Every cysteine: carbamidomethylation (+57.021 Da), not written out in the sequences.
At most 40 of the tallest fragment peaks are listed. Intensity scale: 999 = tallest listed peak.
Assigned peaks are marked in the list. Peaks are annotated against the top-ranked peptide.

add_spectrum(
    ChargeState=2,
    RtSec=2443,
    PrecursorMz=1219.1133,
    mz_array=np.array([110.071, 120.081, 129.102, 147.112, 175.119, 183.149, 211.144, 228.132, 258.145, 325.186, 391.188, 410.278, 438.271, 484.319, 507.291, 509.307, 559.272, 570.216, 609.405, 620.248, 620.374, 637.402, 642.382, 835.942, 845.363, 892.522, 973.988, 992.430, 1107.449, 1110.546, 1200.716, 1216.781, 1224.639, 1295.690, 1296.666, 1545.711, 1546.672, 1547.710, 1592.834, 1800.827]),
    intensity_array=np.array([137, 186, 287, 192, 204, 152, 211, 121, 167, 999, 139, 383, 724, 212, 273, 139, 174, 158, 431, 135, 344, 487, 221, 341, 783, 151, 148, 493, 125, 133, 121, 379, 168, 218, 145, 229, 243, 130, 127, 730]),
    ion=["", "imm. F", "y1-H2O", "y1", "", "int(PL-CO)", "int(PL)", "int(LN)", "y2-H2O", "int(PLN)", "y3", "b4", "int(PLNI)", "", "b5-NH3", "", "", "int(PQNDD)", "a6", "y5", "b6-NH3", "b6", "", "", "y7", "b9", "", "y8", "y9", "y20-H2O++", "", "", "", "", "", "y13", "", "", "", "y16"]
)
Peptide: KAPLNIPGTPVLEDFPQNDDEK
Assignment confidence: 0.90
Modified residues: none | Elemental formula: C108H169N27O37 | Precursor mass error: -2.1 ppm | Explained intensity: 72% | Cleavages seen: 9 of 21 | Protein: Condensin complex subunit 2 (NCAPH, Q15003) | Residues: 41-62 | Measured neutral mass: 2436.212 Da

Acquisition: The sample is from Homo sapiens. Recorded for this sample: run type: fraction series; strain: MHCC97H; material: cells; health: hepatocellular carcinoma; method: Q Exactive, data-dependent LC-MS/MS. MS/MS fragmentation: HCD.